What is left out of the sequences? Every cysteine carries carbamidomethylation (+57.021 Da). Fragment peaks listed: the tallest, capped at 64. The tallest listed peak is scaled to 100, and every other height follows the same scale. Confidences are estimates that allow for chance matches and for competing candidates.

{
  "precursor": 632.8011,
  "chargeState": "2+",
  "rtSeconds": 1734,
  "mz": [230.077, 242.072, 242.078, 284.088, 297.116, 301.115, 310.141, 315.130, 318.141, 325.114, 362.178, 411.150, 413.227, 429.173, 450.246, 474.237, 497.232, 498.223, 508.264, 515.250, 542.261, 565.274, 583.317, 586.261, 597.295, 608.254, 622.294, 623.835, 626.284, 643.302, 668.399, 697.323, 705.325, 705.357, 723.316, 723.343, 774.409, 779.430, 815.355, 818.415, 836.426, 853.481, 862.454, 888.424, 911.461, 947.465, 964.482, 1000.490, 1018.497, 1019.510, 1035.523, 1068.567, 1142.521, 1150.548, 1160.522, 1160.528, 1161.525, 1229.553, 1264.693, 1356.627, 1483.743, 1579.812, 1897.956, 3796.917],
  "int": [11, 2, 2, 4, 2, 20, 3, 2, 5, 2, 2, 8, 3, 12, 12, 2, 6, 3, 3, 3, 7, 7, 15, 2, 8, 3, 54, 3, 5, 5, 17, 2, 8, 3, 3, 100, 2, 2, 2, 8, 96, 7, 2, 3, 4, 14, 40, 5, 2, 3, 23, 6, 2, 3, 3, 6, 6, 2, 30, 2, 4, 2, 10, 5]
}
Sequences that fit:
* NDAQLTGDQFR (prob. 99%)
Mass error: +2.6 ppm
Matched intensity: 68%
Cleavages seen: 8 of 10
Peak assignments: [(723.343, "y(6)+"), (836.426, "y(7)+"), (622.294, "y(5)+"), (964.482, "y(8)+"), (1035.523, "y(9)+"), (301.115, "b(3)+"), (947.465, "y(8)-NH3+"), (429.173, "b(4)+"), (450.246, "y(3)+"), (230.077, "b(2)+"), (818.415, "y(7)-H2O+"), (705.325, "y(6)-H2O+"), (565.274, "y(4)+"), (542.261, "b(5)+"), (643.302, "b(6)+"), (626.284, "b(6)-NH3+"), (284.088, "b(3)-NH3+"), (1150.548, "y(10)+"), (315.130, "internal-DAQ"), (474.237, "y(8)-NH3++"), (815.355, "b(8)+"), (1018.497, "y(9)-NH3+"), (362.178, "y(6)++")]
Another precursor seems to contribute: VPSQGQPPDIVK (2+), giving b(6)+ 597.295, y(6)+ 668.399, y(8)+ 853.481, b(10)+ 1019.510, y(10)+ 1068.567

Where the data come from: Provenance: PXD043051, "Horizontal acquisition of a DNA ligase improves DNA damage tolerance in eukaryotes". The sample was taken from Adineta vaga. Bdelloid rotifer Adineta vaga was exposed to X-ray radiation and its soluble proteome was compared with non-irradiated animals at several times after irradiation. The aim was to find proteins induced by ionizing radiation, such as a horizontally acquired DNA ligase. Sample details: material: whole animal soluble protein extract. Cleavage enzyme: trypsin. Note that the instrument was timsTOF Pro.